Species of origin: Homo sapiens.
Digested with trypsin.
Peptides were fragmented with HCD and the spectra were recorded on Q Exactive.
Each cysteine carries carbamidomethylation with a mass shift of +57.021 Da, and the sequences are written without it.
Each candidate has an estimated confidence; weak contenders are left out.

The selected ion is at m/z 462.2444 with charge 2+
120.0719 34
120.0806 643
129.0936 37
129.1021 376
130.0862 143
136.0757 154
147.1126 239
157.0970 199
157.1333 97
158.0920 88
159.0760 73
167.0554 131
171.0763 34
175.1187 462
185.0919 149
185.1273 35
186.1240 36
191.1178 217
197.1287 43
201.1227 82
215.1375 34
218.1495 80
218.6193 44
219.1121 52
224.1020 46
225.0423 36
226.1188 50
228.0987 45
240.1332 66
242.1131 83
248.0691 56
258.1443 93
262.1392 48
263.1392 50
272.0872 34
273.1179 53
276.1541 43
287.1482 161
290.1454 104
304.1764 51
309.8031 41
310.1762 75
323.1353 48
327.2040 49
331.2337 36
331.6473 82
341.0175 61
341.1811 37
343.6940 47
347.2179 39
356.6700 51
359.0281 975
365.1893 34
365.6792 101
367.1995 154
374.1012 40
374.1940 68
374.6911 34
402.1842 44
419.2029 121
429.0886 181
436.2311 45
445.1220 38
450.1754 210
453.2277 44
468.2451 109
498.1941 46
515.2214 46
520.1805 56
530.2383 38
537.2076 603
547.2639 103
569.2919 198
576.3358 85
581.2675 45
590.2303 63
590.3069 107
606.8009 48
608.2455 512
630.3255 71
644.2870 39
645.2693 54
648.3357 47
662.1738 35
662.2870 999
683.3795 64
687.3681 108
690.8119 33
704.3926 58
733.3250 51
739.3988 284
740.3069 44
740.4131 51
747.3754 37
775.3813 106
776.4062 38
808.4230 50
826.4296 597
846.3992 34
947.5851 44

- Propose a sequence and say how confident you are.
  PSGITTGYK [almost certain]

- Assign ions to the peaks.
  826.4296 is y8; 129.1021 is y1-H2O; 739.3988 is y7; 147.1126 is y1; 157.0970 is a2; 569.2919 is y5; 136.0757 is immonium Y; 367.1995 is y3; 185.0919 is b2; 130.0862 is y1-NH3; 468.2451 is y4; 258.1443 is internal SGI; 242.1131 is b3; 310.1762 is y2; 240.1332 is internal SGI-H2O; 808.4230 is y8-H2O; 224.1020 is b3-H2O

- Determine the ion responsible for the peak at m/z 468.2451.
  m/z 468.2451 is assigned as y4, that is, the last 4 residues (TGYK), charge 1+.